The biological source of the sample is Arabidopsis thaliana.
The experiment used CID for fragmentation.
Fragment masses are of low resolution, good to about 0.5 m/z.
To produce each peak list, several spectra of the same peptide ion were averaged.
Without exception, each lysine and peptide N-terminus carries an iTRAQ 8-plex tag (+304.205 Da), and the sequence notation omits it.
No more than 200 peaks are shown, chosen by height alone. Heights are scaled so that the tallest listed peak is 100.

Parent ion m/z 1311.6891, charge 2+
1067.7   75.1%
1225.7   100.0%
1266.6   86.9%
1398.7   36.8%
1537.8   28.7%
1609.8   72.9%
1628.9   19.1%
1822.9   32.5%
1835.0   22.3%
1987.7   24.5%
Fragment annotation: y6 = 1067.7; y8 +GT = 1225.7; y13 = 1835.0; b8 = 1266.6; b14 = 1822.9; b11-H2O = 1537.8
Candidate: LPSWAMFEMGTAPVYWK, probability 0.90
Elemental formula: C111[13C]14H184N26[15N]2O29S2
Calculated mass: 2621.3636 Da
Residues the ladder does not order: L1-W4, A5-E8, G10-T11, A12-V14, Y15-K17